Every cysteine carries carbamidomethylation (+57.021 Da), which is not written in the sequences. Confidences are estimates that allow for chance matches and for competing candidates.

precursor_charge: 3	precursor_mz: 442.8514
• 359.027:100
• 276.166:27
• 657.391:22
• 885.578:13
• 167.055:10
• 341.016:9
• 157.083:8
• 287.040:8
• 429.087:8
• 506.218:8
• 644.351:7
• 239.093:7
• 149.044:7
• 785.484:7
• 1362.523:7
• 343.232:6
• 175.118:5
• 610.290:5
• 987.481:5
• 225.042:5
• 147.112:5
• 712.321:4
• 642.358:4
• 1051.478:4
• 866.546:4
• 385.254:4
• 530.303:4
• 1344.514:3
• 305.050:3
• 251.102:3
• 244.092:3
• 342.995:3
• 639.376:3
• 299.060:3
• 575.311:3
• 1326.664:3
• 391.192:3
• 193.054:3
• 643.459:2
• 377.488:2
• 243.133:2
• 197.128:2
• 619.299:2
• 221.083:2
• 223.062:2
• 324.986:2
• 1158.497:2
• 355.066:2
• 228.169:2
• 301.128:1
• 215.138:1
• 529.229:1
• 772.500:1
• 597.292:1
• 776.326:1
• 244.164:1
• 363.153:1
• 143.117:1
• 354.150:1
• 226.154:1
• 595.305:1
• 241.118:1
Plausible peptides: {"DCM(ox)RELDDTR": "90%"}
Modifications: oxidation on M3; Theoretical neutral mass: 1325.5340 Da; Precursor mass error: -1.2 ppm; Intensity explained: 14%; Backbone bonds with an ion: 6 of 9; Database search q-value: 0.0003; Observed mass: 1325.532 Da; Order not fixed by the main ion series: D1-C2, M3-E5
What each peak is:
* 175.118 = y1
* 276.166 = y2
* 391.192 = y3
* 506.218 = y4
* 619.299 = y5
* 1051.478 = y8
* 987.481 = y8-CH4SO

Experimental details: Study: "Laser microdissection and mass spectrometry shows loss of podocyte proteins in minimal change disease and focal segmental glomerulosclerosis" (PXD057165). The sample is from Homo sapiens. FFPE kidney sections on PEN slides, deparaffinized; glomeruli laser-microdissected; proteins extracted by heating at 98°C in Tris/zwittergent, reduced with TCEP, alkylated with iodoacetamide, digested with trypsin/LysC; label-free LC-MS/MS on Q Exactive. Sample details: material: kidney glomeruli (laser-microdissected, FFPE biopsy); clinical group: membranous nephropathy. Digestion enzyme: trypsin. The mass spectrometer was Q Exactive.